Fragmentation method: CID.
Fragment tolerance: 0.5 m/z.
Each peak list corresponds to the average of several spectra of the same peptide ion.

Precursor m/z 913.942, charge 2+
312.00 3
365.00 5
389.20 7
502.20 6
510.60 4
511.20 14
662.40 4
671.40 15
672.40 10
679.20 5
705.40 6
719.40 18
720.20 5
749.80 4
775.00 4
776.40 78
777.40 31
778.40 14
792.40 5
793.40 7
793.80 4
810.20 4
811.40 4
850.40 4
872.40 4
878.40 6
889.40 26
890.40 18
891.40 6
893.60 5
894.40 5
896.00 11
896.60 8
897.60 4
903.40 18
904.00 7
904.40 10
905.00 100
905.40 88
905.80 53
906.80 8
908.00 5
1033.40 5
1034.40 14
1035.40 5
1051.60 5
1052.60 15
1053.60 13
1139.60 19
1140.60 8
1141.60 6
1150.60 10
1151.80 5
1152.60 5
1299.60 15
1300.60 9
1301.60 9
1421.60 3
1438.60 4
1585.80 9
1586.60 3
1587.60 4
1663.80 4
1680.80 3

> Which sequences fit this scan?
QLSAQC[Carbamidomethyl]SYIGGC[Carbamidomethyl]LLEK
Confidence in the match: 0.99

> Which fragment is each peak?
y3 389.20, y4 502.20, y5 662.40, y6 719.40, y7 776.40, y8 889.40, y9 1052.60, y10 1139.60, y11 1299.60, y13^2 749.80, y14 1585.80, y14^2 793.40, b9 1051.60, b13 1438.60, y8-17 872.40, y12-18^2 705.40, b5-17 511.20, b6-17 671.40, b9-18 1033.40, b9-17 1034.40, b13-17 1421.60, b15-17 1663.80, parent-18^2 905.00, y7 13C 777.40, y8 13C 890.40, b9-17 13C 1035.40, y10 13C 1140.60, y11 13C 1300.60

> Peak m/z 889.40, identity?
It is y8 at m/z 889.40: the last 8 residues (IGGCLLEK), charge 1+.

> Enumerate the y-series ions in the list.
y3, y4, y5, y6, y7, y8, y9, y10, y11, y13 and y14.